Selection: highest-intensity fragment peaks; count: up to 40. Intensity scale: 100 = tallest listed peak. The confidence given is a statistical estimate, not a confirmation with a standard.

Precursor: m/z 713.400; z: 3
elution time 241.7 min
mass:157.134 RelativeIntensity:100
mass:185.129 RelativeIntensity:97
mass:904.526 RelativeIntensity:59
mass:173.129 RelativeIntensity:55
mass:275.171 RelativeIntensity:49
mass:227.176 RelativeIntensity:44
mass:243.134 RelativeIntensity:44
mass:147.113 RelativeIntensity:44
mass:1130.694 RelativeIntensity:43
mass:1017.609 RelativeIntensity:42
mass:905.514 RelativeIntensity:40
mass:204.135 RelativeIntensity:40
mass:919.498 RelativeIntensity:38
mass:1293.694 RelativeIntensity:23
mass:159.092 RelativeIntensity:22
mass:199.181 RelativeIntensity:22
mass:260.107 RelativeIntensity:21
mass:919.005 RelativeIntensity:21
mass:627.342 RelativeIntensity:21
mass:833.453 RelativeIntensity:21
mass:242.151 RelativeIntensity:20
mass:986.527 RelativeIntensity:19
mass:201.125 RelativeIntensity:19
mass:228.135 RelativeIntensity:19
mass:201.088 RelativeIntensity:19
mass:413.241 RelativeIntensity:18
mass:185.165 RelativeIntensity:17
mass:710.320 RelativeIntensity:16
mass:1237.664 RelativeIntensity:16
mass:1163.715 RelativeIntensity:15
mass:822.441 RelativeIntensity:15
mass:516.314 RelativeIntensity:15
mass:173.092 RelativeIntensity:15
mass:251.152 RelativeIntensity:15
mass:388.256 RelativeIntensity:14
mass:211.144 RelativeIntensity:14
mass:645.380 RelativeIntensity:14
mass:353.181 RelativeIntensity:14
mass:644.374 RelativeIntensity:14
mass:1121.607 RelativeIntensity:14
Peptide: ALVQ[+0.9840]TEDHLLLFLQQLAGK
Confidence: 98%
Modified residues: deamidation on Q4 | Chemical formula: C98H160N24O29 | Explained intensity: 61% | Source protein: ER membrane protein complex subunit 1 (EMC1, Q8N766) | Residues: 421-439 | Precursor neutral mass: 2137.178 Da
Peak labels: 147.113 [y1] | 157.134 [a2] | 185.129 [b2] | 199.181 [int LL-CO] | 204.135 [y2] | 227.176 [int LL] | 242.151 [int LQ] | 251.152 [int HL] | 275.171 [y3] | 388.256 [y4] | 413.241 [b4] | 516.314 [y5] | 627.342 [y6-NH3] | 644.374 [y6] | 904.526 [y8] | 919.005 [y16-H2O++] | 919.498 [y16-NH3++] | 1017.609 [y9] | 1130.694 [y10]

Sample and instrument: Organism of origin: Homo sapiens. Recorded for this sample: material: colon mucosa biopsy (sigmoid); clinical group: ulcerative colitis (non-inflamed tissue); method: nanoLC C18, Q Exactive Plus, positive DDA, label-free. Digest: trypsin. Fragmented by HCD.